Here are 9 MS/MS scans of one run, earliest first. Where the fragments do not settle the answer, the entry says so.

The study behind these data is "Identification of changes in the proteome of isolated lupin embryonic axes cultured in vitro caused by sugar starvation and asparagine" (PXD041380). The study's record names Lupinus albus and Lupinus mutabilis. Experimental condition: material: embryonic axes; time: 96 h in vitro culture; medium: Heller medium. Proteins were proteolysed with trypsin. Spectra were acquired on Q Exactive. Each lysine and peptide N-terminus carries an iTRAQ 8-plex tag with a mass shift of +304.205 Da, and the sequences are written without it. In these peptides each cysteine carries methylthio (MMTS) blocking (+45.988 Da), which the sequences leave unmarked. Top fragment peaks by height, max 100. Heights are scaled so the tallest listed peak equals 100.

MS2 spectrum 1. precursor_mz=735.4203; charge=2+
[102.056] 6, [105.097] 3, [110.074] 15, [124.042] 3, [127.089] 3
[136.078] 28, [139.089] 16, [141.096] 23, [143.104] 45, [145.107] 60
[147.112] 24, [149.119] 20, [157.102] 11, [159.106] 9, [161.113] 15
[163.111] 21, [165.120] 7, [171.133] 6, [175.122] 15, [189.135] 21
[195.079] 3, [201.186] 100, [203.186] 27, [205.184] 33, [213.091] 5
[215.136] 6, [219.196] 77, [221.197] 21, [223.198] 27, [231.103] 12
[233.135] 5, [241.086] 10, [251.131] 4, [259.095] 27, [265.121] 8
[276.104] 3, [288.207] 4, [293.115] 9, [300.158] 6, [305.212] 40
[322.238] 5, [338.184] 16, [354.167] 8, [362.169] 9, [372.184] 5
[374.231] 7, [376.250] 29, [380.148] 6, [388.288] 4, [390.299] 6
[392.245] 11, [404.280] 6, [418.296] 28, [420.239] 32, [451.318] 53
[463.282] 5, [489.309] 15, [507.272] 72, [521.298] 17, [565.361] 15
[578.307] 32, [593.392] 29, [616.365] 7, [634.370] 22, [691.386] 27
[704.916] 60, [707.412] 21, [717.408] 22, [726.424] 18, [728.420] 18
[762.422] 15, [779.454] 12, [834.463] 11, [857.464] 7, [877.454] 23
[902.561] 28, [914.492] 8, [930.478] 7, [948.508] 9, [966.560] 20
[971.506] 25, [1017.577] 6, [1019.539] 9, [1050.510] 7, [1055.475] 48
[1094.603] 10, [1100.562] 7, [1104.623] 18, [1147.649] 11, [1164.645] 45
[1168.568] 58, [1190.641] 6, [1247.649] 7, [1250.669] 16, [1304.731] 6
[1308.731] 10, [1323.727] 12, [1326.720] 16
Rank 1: ASDIAN[+0.9840]AAK, almost certain, 99%
Precursor mass error: -5.9 ppm
Share of listed intensity explained: 17%
Precursor neutral mass: 1468.826 Da
Peaks accounted for: 451.318 [y1], 593.392 [y3], 779.454 [y5], 1094.603 [y8], 376.250 [b1], 463.282 [b2], 578.307 [b3], 691.386 [b4], 762.422 [b5], 877.454 [b6], 948.508 [b7], 1019.539 [b8], 930.478 [b7-H2O], 726.424 [precursor-H2O²⁺], 305.212 [tag ion]

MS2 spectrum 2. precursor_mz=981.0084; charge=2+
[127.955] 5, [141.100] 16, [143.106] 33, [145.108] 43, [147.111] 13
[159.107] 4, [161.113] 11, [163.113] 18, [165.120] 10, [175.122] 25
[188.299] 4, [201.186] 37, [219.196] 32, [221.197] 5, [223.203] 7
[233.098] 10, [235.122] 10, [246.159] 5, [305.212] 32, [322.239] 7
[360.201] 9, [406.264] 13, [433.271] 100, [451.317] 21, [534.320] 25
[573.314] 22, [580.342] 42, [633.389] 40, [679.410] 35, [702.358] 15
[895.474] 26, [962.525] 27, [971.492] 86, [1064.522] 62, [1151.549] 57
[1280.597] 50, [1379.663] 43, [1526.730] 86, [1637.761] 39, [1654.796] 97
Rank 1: QFVESPHQENVNAR as its M+2 isotope, almost certain, 99%
Share of listed intensity explained: 57%
Source protein: Putative transcription factor WD40-like family (Lalb_Chr01g0021281, A0A6A4R7T8)
Precursor neutral mass: 1960.002 Da (M+2 peak)
Peaks accounted for: 175.122 [y1], 246.159 [y2], 360.201 [y3], 573.314 [y5], 702.358 [y6], 1064.522 [y9], 1151.549 [y10], 1280.597 [y11], 1379.663 [y12], 1526.730 [y13], 433.271 [b1], 580.342 [b2], 679.410 [b3], 895.474 [b5], 971.492 [precursor-NH3²⁺], 305.212 [tag ion]

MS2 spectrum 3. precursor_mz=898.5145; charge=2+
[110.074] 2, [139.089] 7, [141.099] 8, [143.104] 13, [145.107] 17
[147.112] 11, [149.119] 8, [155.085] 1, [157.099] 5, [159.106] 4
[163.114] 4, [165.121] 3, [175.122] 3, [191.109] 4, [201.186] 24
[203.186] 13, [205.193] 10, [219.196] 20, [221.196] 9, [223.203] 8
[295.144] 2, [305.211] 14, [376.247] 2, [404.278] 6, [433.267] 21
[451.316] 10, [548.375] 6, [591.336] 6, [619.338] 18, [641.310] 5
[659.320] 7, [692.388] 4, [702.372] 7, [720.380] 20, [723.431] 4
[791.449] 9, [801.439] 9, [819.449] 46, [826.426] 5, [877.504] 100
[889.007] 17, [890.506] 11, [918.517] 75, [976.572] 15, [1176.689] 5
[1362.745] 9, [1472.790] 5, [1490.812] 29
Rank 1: QGETVVPGGTGGK as its M+1 isotope, almost certain, 99%
Share of listed intensity explained: 59%
Source protein: Uncharacterized protein (LLUT_LOCUS5482, A0AAV1W6E5)
Precursor neutral mass: 1795.014 Da (M+1 peak)
Peaks accounted for: 451.316 [y1], 723.431 [y5], 877.504 [y7], 976.572 [y8], 1176.689 [y10], 1362.745 [y12], 433.267 [b1], 619.338 [b3], 720.380 [b4], 819.449 [b5], 918.517 [b6], 702.372 [b4-H2O], 801.439 [b5-H2O], 591.336 [a3], 692.388 [a4], 889.007 [precursor-H2O²⁺], 305.211 [tag ion]

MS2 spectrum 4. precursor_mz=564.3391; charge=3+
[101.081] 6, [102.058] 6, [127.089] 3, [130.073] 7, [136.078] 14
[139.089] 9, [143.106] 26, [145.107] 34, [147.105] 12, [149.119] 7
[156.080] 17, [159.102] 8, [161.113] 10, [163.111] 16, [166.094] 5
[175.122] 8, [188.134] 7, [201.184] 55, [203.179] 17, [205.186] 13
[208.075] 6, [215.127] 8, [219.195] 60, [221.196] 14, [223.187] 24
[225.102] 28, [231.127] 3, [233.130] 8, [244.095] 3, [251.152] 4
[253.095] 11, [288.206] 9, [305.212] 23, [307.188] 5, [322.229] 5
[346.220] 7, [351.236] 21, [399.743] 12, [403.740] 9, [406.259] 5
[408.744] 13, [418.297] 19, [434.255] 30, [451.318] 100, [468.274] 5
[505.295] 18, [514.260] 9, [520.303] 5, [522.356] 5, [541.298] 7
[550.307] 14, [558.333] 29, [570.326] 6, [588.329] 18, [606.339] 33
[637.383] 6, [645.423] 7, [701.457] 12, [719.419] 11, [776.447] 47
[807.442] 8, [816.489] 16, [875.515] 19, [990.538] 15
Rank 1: EATIGVN[+0.9840]HIK, highly likely, 90%
Precursor mass error: +4.7 ppm
Share of listed intensity explained: 41%
Precursor neutral mass: 1689.995 Da
Peaks accounted for: 451.318 [y1], 701.457 [y3], 351.236 [y3²⁺], 816.489 [y4], 408.744 [y4²⁺], 434.255 [b1], 505.295 [b2], 606.339 [b3], 719.419 [b4], 776.447 [b5], 875.515 [b6], 990.538 [b7], 588.329 [b3-H2O], 406.259 [a1], 558.333 [precursor-H2O³⁺], 305.212 [tag ion]

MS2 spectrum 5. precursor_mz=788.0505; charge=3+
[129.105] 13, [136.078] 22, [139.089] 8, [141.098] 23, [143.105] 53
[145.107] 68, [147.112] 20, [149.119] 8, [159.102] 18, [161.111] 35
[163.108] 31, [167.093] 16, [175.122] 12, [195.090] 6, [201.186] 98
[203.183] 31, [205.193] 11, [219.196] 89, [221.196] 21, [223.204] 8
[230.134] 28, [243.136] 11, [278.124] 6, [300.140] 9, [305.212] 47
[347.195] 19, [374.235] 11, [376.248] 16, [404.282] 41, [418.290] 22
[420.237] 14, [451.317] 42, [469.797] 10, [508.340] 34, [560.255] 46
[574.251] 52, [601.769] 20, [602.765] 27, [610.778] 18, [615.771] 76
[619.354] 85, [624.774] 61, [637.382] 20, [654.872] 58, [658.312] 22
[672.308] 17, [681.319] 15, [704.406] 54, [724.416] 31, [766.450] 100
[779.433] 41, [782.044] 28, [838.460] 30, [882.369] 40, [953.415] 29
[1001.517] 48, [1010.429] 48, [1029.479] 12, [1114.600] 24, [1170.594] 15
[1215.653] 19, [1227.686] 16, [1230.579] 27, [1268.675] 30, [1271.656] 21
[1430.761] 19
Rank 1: CQGGAN[+0.9840]AGHTIYNSEGK, more likely than not, 80%; CQ[+0.9840]GGANAGHTIYNSEGK, less likely, 15%
Too few site-determining ions to place the modification firmly.
Precursor neutral mass: 2361.130 Da
Peaks accounted for for the first candidate: 451.317 [y1], 508.340 [y2], 637.382 [y3], 724.416 [y4], 838.460 [y5], 1001.517 [y6], 1114.600 [y7], 1215.653 [y8], 882.369 [b6], 953.415 [b7], 1010.429 [b8], 574.251 [b9²⁺], 624.774 [b10²⁺], 681.319 [b11²⁺], 615.771 [b10-H2O²⁺], 672.308 [b11-H2O²⁺], 782.044 [precursor-H2O³⁺], 136.078 [immonium Y], 305.212 [tag ion]

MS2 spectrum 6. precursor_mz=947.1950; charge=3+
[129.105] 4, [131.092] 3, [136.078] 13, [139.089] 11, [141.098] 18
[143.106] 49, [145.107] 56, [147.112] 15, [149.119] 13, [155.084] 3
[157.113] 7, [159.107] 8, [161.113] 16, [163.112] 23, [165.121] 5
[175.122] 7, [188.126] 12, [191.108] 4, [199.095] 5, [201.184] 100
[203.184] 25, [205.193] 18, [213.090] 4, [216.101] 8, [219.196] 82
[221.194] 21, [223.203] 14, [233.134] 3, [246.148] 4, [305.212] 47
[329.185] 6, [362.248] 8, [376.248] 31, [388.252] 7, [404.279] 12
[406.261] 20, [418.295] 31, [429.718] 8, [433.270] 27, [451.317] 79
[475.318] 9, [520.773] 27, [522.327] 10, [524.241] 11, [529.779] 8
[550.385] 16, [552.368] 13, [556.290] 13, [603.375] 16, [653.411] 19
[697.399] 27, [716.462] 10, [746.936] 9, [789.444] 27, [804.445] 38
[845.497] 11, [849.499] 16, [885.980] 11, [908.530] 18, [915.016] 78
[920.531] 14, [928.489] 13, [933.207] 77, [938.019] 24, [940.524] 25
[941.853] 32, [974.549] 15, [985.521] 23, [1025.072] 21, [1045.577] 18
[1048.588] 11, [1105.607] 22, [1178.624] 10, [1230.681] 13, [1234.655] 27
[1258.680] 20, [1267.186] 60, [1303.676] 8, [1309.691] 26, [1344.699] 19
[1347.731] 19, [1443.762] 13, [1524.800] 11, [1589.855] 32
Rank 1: QQLDGKDVDYEATLTTK as its M+2 isotope, almost certain, 99%
Share of listed intensity explained: 23%
Source protein: 4-alpha-glucanotransferase (LLUT_LOCUS23952, A0AAV1XNX7)
Precursor neutral mass: 2838.563 Da (M+2 peak)
Peaks accounted for: 451.317 [y1], 552.368 [y2], 653.411 [y3], 1230.681 [y8], 1025.072 [y13²⁺], 433.270 [b1], 789.444 [b4], 697.399 [b7²⁺], 746.936 [b8²⁺], 804.445 [b9²⁺], 885.980 [b10²⁺], 1589.855 [b9-H2O], 940.524 [precursor-H2O³⁺], 136.078 [immonium Y], 305.212 [tag ion]

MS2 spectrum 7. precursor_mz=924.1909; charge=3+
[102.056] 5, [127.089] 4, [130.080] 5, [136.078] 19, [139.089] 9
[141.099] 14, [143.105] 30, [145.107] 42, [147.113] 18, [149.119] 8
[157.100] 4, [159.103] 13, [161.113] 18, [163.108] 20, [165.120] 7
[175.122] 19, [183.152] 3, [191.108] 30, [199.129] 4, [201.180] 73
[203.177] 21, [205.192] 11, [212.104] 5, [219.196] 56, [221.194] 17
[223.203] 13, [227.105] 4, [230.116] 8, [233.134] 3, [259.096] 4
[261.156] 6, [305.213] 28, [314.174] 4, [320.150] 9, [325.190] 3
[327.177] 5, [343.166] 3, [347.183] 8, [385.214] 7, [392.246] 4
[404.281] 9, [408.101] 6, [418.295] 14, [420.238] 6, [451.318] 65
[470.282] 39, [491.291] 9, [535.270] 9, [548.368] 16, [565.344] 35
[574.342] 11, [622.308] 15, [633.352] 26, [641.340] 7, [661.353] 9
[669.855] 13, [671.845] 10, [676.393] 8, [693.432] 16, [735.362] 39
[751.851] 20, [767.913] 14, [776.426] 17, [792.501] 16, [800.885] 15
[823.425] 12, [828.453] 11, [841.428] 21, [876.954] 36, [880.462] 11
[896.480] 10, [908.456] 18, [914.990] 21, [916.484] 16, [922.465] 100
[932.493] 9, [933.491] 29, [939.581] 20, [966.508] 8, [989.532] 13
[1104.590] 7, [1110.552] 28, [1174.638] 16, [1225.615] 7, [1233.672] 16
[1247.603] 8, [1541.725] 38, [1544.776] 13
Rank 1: SKDPNDGTEQ[+0.9840]ALLVELK, highly likely, 85%; SKDPN[+0.9840]DGTEQALLVELK, less likely, 5%
Too few site-determining ions to place the modification firmly.
Precursor mass error: -0.7 ppm
Share of listed intensity explained: 23%
Precursor neutral mass: 2769.551 Da
Peaks accounted for for the first candidate: 451.318 [y1], 693.432 [y3], 792.501 [y4], 916.484 [y14²⁺], 392.246 [b1], 939.581 [b3], 470.282 [b3²⁺], 633.352 [b6²⁺], 841.428 [b10²⁺], 876.954 [b11²⁺], 933.491 [b12²⁺], 767.913 [b9-H2O²⁺], 314.174 [int. Q[+0.9840]AL], 102.056 [immonium E], 305.213 [tag ion]

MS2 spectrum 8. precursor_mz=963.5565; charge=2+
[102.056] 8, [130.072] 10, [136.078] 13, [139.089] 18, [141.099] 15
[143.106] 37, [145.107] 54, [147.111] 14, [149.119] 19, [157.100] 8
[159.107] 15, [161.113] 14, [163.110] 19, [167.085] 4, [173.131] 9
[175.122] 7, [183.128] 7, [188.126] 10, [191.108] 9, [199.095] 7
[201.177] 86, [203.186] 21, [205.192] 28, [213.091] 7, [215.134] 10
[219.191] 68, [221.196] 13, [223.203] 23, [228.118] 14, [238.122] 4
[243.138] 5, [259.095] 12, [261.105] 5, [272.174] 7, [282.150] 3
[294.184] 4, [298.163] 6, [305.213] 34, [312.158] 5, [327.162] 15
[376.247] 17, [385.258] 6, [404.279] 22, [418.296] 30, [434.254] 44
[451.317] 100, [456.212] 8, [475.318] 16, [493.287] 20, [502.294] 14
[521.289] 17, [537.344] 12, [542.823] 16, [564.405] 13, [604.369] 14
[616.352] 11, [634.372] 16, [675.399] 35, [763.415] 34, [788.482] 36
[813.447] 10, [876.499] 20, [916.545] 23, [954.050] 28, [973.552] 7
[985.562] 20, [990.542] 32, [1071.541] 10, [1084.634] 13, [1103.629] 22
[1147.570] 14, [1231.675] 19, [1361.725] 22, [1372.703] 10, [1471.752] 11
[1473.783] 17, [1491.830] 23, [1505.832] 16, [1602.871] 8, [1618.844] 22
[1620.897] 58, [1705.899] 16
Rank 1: ESIELNIEELK as its M+1 isotope, almost certain, 99%
Share of listed intensity explained: 28%
Precursor neutral mass: 1925.098 Da (M+1 peak)
Peaks accounted for: 451.317 [y1], 564.405 [y2], 1491.830 [y10], 434.254 [b1], 521.289 [b2], 634.372 [b3], 763.415 [b4], 876.499 [b5], 990.542 [b6], 1103.629 [b7], 1361.725 [b9], 616.352 [b3-H2O], 493.287 [a2], 954.050 [precursor-H2O²⁺], 102.056 [immonium E], 305.213 [tag ion]

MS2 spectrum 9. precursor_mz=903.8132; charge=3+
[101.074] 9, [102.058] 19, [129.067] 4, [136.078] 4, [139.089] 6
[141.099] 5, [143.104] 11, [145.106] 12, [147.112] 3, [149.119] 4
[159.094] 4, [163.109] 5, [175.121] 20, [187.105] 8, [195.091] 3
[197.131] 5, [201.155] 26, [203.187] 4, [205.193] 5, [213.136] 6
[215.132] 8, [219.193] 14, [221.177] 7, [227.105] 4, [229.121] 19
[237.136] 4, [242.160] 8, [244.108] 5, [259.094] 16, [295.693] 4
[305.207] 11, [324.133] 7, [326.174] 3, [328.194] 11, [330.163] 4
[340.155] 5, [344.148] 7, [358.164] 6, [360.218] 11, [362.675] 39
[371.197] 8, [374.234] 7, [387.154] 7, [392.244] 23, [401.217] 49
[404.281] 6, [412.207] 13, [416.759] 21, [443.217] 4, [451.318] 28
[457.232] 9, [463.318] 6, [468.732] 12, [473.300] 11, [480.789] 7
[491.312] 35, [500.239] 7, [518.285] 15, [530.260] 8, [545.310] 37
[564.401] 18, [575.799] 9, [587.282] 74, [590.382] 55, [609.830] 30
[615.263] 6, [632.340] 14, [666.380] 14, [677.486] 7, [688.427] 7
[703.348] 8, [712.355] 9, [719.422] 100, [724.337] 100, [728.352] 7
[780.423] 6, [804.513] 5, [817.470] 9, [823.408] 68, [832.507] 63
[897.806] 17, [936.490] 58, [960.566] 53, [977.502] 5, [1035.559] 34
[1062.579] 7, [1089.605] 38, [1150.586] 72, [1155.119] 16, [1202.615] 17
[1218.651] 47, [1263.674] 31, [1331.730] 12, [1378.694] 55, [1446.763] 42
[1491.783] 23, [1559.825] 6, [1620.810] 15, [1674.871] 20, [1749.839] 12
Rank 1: unidentified
Precursor neutral mass: 2708.418 Da